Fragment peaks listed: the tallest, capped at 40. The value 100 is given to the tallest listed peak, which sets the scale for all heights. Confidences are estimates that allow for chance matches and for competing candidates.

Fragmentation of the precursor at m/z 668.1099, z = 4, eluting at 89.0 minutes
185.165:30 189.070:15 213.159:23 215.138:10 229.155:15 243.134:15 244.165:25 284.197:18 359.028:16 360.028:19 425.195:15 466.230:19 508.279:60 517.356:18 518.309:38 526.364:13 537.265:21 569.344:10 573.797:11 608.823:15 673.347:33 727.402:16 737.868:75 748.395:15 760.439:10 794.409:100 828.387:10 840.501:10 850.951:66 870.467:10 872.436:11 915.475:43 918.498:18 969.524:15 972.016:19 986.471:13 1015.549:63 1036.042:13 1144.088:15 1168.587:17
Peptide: VLAVSEGALEILEEQRGDIEPVFR
ID confidence: 99%
Alternative assignments: none close
Modified residues: none; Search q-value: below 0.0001
Fragment matches: y13 2+ 794.409; y12 2+ 737.868; y14 2+ 850.951; y15 2+ 915.475; y4 518.309; y11 2+ 673.347; a2 185.165; b2 213.159; y16 2+ 972.016; b3 284.197; b8 727.402; y10 2+ 608.823; b10 969.524; y20 2+ 1144.088; int. LE 243.134; y18 2+ 1036.042; int. LE-CO 215.138; y6 760.439

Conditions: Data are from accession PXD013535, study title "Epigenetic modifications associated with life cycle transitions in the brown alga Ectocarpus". Species sampled: Ectocarpus siliculosus. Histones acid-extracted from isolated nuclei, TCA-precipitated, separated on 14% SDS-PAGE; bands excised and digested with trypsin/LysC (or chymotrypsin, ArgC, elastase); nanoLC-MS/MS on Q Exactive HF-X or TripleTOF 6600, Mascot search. Conditions of this sample: strain: Ec32; material: histones from isolated nuclei; extract: acid-extracted histones, SDS-PAGE gel band, protease digest. The enzyme used for digestion was trypsin. Instrument used: Q Exactive HF-X. Fragmentation used: HCD.